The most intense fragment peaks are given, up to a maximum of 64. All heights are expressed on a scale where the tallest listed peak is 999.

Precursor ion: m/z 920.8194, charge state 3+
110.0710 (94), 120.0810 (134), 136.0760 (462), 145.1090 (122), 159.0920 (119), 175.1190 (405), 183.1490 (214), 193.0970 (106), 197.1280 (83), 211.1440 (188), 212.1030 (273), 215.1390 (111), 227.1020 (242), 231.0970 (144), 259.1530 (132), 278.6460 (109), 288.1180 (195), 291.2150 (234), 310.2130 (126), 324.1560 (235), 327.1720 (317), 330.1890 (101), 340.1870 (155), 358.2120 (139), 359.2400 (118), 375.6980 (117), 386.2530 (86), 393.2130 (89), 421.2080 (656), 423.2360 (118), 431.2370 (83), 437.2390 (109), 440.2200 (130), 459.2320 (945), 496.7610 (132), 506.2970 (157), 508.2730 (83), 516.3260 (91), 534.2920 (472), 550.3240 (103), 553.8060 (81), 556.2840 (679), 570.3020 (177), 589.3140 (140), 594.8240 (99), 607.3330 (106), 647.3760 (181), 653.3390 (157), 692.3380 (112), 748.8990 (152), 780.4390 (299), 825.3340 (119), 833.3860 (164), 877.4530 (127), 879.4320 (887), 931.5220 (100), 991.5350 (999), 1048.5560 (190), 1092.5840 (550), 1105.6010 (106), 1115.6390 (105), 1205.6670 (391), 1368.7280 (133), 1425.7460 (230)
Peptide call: (itraq4)-NAEPPPELLTEGYITPNPIFFTR (confidence 99%)
Chemical formula: C126[13C]3H194N29[15N]O37
Theoretical neutral mass: 2759.4292 Da
Error: +2.6 ppm
Matched intensity: 76%
Bond coverage: 16 of 22
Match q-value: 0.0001
Source protein: Sulfite oxidase, mitochondrial (Suox, Q8R086)
Neutral mass: 2759.436 Da
Cleavage: one end was not made by the enzyme
Order not fixed by the main ion series: P6-E7, T10-E11, P16-N17, P18-I19, F21-T22
Peak annotations: 120.0810: imm F, 136.0760: imm Y, 145.1090: intact tag, 175.1190: y1, 183.1490: internal PI-CO, 197.1280: internal LT-H2O, 211.1440: internal PI, 212.1030: internal PN, 215.1390: internal LT, 227.1020: internal EP, 231.0970: internal TE, 259.1530: b1, 288.1180: internal TEG, 324.1560: internal EPP, 330.1890: b2, 340.1870: internal PEL, 358.2120: internal PIF, 421.2080: internal EPPP, 423.2360: y3, 431.2370: a3, 437.2390: internal PPEL, 459.2320: b3, 534.2920: internal PPPEL, 550.3240: internal PPELL, 556.2840: b4, 570.3020: y4, 594.8240: y10-NH3^2, 647.3760: internal PPPELL, 653.3390: b5, 780.4390: y6, 877.4530: y7-NH3, 879.4320: b7, 991.5350: y8, 1092.5840: y9, 1105.6010: b9, 1205.6670: y10, 1368.7280: y11, 1425.7460: y12

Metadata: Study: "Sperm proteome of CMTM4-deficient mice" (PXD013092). The biological source of the sample is Mus musculus. The protein sample was treated with trypsin for digestion. The instrument used was Q Exactive.